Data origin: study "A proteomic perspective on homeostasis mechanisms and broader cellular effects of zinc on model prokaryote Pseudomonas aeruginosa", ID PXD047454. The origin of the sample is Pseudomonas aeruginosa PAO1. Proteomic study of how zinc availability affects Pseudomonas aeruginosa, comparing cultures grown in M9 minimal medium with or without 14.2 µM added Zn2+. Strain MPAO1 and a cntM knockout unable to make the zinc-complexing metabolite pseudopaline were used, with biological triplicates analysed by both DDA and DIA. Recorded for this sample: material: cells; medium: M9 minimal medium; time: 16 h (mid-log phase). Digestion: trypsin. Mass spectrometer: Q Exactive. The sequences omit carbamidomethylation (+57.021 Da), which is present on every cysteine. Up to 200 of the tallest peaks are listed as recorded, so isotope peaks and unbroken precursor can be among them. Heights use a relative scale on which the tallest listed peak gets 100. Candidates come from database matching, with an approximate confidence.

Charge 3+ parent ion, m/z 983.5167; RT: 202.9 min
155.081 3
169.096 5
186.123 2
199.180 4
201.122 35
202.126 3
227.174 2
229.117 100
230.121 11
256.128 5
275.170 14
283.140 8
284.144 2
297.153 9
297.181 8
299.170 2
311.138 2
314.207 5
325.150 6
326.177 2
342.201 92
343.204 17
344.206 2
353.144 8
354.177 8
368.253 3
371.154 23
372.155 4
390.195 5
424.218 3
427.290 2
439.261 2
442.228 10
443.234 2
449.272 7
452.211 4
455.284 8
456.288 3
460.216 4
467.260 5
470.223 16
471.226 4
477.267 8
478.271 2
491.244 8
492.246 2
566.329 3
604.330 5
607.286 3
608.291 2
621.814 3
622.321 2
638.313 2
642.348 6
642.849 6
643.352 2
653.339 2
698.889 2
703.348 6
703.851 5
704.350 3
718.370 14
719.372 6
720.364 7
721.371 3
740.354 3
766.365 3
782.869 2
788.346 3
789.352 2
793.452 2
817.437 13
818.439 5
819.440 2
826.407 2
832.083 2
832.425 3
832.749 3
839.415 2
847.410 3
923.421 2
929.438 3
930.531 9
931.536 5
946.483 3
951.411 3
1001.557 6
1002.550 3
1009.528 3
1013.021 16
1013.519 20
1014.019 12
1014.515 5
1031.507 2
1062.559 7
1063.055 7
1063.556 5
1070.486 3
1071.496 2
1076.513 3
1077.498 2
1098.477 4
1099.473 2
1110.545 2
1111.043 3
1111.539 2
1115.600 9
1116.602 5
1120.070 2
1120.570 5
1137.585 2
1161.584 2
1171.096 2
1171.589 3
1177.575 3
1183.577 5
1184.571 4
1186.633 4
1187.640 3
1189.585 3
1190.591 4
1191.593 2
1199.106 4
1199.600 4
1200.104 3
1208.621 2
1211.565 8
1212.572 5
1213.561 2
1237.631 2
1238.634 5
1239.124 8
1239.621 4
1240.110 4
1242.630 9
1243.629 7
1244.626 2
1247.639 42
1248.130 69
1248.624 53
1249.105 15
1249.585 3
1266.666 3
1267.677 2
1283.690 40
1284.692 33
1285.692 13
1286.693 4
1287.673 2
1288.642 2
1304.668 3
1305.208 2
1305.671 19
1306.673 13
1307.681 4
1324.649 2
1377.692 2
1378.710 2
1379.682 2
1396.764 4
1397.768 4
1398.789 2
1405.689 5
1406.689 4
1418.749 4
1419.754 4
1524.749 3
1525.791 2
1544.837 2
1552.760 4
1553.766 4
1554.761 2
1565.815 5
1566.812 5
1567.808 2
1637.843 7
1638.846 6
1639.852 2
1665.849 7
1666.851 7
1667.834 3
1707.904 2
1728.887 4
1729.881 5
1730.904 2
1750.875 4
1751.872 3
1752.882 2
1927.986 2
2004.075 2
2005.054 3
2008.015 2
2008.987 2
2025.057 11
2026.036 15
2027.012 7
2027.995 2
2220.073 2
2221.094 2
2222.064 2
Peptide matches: {"DLLLPGTDVPAQYFLPANALVNLTDGAK with a sodium ion in place of a proton (+21.982 Da); the site is not settled": "90%"}
Species: Pseudomonas aeruginosa | Observed mass: 2947.528 Da
Marked peaks:
155.08 → internal PG
169.10 → internal PA
199.18 → internal LL-28
201.12 → a(2)
202.13 → a(2) isotope
227.17 → internal LL
229.12 → b(2)
230.12 → b(2) isotope
256.13 → internal PGT
275.17 → y(3)
283.14 → internal PAN
284.14 → internal PAN isotope
297.15 → internal PAQ
299.17 → internal NAL
311.14 → internal YF
314.21 → a(3)
342.20 → b(3)
343.20 → b(3) isotope
344.21 → b(3) 2nd isotope
354.18 → internal PANA
390.20 → y(4)
424.22 → internal YFL
427.29 → a(4)
455.28 → b(4)
456.29 → b(4) isotope
460.22 → internal PAQY
467.26 → internal PANAL
491.24 → y(5)
492.25 → y(5) isotope
566.33 → internal PANALV
604.33 → y(6)
607.29 → internal PAQYF
608.29 → internal PAQYF isotope
642.35 → y(13)^2
642.85 → y(13)^2 isotope
643.35 → y(13)^2 2nd isotope
698.89 → y(14)^2
718.37 → y(7)
719.37 → y(7) isotope
720.36 → internal PAQYFL
721.37 → internal PAQYFL isotope
817.44 → y(8)
818.44 → y(8) isotope
819.44 → y(8) 2nd isotope
847.41 → b(8)
946.48 → b(9)
1001.56 → y(10)
1115.60 → y(11)
1116.60 → y(11) isotope
1120.07 → y(21)^2
1161.58 → y(22)-18^2
1186.63 → y(12)
1187.64 → y(12) isotope
1190.59 → y(23)-17^2
1199.11 → y(23)^2
1199.60 → y(23)^2 isotope
1200.10 → y(23)^2 2nd isotope
1242.63 → b(12)
1243.63 → b(12) isotope
1244.63 → b(12) 2nd isotope
1247.64 → y(24)^2
1248.13 → y(24)^2 isotope
1248.62 → y(24)^2 2nd isotope
1266.67 → y(13)-17
1267.68 → y(13)-17 isotope
1283.69 → y(13)
1284.69 → y(13) isotope
1285.69 → y(13) 2nd isotope
1286.69 → y(13) 3rd isotope
1377.69 → a(13)
1396.76 → y(14)
1397.77 → y(14) isotope
1405.69 → b(13)
1406.69 → b(13) isotope
1552.76 → b(14)
1553.77 → b(14) isotope
1554.76 → b(14) 2nd isotope
1637.84 → a(15)
1638.85 → a(15) isotope
1639.85 → a(15) 2nd isotope
1665.85 → b(15)
1666.85 → b(15) isotope